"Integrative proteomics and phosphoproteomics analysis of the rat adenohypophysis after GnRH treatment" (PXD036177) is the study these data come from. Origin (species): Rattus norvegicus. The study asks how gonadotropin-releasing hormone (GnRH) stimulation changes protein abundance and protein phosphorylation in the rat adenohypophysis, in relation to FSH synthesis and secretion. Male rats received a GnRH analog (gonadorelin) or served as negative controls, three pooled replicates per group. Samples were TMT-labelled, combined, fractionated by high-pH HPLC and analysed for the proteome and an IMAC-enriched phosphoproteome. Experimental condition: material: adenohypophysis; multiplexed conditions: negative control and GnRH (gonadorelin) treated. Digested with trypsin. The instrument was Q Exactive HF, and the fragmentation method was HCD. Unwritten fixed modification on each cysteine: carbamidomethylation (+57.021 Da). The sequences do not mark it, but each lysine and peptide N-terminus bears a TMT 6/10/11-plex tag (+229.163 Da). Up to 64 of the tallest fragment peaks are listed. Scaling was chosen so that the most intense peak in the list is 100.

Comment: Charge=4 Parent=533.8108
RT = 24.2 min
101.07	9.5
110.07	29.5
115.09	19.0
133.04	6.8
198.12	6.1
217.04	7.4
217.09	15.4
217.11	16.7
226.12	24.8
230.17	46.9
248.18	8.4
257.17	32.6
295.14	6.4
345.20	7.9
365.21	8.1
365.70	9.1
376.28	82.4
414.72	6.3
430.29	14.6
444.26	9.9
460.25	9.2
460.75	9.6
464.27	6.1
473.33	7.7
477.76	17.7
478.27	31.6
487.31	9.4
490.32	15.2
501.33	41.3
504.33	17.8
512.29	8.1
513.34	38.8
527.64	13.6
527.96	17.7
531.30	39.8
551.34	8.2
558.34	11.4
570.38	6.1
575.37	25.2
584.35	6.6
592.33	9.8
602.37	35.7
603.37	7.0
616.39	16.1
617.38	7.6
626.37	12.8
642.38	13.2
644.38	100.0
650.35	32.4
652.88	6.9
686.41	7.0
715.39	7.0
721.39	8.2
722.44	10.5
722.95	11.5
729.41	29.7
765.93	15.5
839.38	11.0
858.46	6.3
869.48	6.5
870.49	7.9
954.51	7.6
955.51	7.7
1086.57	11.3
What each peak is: 376.28 is y1; 504.33 is y2; 575.37 is y3; 652.88 is y7^2; 765.93 is y9^2; 430.29 is b2; 501.33 is b3; 602.37 is b4; 715.39 is b9^2; 487.31 is y2-NH3; 558.34 is y3-NH3; 686.41 is y4-NH3; 584.35 is b4-H2O; 642.38 is b8-NH3^2; 473.33 is a3; 101.07 is immonium Q; 230.17 is whole tag
Call: SLATPEDKEQAQK, 99%
Formula: C84[13C]12H161N20[15N]3O30 | Matched intensity: 33% | Backbone bonds with an ion: 8 of 12 | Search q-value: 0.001 | Observed mass: 2131.214 Da | Order taken from the database: S1-L2, P5-E6, D7-E9